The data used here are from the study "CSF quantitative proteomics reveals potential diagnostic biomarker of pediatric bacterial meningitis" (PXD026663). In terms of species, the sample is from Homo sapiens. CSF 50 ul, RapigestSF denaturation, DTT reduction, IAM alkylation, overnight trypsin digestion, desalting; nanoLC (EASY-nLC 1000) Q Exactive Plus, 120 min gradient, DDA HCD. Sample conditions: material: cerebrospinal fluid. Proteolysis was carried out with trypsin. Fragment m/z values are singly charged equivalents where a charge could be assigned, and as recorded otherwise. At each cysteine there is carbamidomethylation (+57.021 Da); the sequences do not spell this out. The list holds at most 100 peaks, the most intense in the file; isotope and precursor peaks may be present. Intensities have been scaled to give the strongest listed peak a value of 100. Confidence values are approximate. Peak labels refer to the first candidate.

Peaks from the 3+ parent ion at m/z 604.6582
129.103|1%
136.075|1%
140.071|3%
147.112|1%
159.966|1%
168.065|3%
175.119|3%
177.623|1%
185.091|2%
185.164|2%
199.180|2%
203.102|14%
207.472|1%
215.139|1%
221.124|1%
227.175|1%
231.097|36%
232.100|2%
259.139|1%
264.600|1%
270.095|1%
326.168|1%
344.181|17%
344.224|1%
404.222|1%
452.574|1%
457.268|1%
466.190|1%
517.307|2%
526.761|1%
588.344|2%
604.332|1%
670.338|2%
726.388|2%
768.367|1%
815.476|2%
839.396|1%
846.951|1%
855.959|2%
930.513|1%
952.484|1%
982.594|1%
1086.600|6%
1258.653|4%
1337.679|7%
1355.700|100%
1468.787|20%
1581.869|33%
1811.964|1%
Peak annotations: y12 1355.700; b2 231.097; y14 1581.869; y13 1468.787; b3 344.181; a2 203.102; y12-H2O 1337.679; y9 1086.600; y11 1258.653; y1 175.119; y15++ 855.959; int. LL-CO 199.180; y5 588.344; b2 isotope 232.100; y13-NH3++ 726.388; y7 815.476; y4 517.307; prec 1811.964; b3-H2O 326.168; y2-NH3 259.139; b4 457.268; y3 404.222; int. LL 227.175; y15-H2O++ 846.951
Peptide: TELLPGDRDNLAIQTR (0.99)
Formula: C76H130N24O27
Precursor error: -0.5 ppm
Intensity explained: 92%
Bond coverage: 11 of 15
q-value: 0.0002
Neutral mass: 1810.953 Da